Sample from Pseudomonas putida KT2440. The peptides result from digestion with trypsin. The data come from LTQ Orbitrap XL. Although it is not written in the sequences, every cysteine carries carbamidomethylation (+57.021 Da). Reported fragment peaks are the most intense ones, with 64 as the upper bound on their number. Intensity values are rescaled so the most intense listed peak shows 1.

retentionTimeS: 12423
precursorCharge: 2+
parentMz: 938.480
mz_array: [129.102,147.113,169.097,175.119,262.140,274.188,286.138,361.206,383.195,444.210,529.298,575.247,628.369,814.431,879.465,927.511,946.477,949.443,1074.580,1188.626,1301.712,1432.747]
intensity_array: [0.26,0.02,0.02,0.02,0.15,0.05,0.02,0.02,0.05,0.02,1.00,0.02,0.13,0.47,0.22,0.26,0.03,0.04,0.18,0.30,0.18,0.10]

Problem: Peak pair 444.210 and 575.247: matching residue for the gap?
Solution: The gap amounts to 131.037; the matching residue is methionine (M) at residue mass 131.040.

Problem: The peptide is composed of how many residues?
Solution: 18 residues long.

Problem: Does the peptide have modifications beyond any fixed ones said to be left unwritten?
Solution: No, none to report.

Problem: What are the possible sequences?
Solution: VGESAMLNFIGEVPAVDK
Confidence: 0.99
Lower-ranked matches: none

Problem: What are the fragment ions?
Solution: 147.113 = y1 | 262.140 = y2 | 361.206 = y3 | 529.298 = y5 | 628.369 = y6 | 814.431 = y8 | 927.511 = y9 | 1074.580 = y10 | 1188.626 = y11 | 1301.712 = y12 | 1432.747 = y13 | 286.138 = b3 | 444.210 = b5 | 575.247 = b6 | 949.443 = b9 | 129.102 = a2 | 169.097 = internal-PA | 383.195 = internal-GEVP